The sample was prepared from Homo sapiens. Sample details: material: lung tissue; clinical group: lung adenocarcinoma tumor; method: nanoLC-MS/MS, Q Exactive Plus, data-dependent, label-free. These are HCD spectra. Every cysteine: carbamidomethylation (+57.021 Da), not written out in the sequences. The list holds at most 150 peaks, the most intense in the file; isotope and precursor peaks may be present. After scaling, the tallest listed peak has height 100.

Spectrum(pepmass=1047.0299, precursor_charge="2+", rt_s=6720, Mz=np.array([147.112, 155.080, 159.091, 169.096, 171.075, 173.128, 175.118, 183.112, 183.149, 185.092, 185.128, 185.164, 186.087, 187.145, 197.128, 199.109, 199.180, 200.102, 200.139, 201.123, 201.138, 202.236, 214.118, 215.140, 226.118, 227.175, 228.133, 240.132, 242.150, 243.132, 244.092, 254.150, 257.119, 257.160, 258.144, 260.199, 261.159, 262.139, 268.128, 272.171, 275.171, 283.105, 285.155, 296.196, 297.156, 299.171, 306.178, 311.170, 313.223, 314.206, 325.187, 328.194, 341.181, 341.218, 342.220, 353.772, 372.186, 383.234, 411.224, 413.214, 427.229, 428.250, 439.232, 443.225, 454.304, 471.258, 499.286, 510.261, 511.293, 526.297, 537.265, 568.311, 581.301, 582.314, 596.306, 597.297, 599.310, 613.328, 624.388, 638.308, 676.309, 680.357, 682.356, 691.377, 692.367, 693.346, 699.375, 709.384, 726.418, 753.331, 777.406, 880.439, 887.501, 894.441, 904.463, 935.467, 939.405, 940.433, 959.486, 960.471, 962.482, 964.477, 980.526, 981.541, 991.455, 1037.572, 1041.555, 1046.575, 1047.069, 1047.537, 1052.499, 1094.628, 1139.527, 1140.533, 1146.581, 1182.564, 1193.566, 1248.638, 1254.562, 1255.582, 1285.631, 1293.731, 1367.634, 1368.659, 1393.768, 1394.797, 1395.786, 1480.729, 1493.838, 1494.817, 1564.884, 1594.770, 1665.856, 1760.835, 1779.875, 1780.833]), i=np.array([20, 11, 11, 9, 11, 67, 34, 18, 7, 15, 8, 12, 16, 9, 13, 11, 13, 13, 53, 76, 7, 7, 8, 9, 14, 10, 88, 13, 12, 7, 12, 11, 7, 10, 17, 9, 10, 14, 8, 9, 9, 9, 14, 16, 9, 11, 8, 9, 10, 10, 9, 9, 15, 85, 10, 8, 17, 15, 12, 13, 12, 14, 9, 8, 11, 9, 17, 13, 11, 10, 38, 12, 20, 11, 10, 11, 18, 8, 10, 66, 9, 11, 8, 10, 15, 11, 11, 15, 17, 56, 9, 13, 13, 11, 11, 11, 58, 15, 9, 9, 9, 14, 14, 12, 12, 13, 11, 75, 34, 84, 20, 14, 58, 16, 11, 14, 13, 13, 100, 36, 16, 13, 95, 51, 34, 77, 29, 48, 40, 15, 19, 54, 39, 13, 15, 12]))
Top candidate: SLLNANLLDSLWDTFQN[+0.9840]K
ID confidence: probable
Other possibilities: SLLNANLLDSLWDTFQ[+0.9840]NK [outside chance]
These differ only in where the modification sits.
Chemical formula: C94H145N23O31
Precursor mass error: -1.2 ppm
Explained intensity: 44%
Protein's organism: Homo sapiens
Precursor neutral mass: 2092.045 Da
Fragment ions, taking the likeliest candidate:
- 1254.562: y10
- 1367.634: y11
- 228.133: internal LN
- 341.218: internal LLN
- 201.123: b2
- 173.128: a2
- 638.308: y5
- 1139.527: y9
- 753.331: y6
- 1594.770: y13
- 200.139: internal LN-28
- 1480.729: y12
- 537.265: y4
- 1052.499: y8
- 147.112: y1
- 183.112: b2-18
- 372.186: y3-18
- 726.418: b7
- 499.286: b5
- 1140.533: y9+i
- 186.087: internal NA
- 296.196: b3-18
- 709.384: b7-17
- 262.139: y2
- 428.250: b4
- 413.214: internal LNAN
- 199.180: internal LL-28
- 244.092: internal QN[+0.9840]
- 411.224: b4-17
- 159.091: imm. W
- 299.171: internal LNA
- 1041.555: b10
- 342.220: internal LLN+i
- 227.175: internal LL
- 314.206: b3
- 596.306: b6-17
- 613.328: b6